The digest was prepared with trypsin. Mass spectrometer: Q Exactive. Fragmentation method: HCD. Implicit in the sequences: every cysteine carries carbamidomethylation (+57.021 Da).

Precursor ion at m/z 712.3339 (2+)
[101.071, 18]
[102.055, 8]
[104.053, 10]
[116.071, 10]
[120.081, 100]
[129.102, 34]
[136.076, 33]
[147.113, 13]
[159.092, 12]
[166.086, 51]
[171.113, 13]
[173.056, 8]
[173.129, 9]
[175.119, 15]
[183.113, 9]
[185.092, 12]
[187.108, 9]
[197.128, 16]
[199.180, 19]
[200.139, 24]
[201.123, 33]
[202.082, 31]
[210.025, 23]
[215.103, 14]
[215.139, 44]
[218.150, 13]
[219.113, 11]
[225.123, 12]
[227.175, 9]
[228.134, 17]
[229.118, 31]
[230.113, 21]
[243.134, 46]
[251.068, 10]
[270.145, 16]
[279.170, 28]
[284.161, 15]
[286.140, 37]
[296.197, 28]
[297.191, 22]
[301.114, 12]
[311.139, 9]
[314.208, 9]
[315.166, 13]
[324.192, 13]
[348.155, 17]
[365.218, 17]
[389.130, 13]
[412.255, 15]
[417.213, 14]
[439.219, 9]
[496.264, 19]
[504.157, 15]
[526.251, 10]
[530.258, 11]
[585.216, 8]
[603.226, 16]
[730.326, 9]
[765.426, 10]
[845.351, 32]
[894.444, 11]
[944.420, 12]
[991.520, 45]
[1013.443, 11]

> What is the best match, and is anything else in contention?
ELVDSGEDVSNLF, firm

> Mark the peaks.
a1 102.055 | F immonium 120.081 | y1 166.086 | a2 215.139 | b2-H2O 225.123 | b2 243.134 | y2 279.170 | a3 314.208 | internal SNL 315.166 | b3-H2O 324.192 | internal DSGE 389.130 | b4-H2O 439.219 | b5-H2O 526.251 | b7 730.326 | b8 845.351 | b9 944.420 | b10-H2O 1013.443

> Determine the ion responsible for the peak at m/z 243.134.
That's b2 at m/z 243.134, in other words the first 2 residues (EL), charge 1+.

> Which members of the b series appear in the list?
b2, b7, b8 and b9.

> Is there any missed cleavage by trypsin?
Missed cleavages: none.

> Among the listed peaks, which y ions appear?
y1 and y2.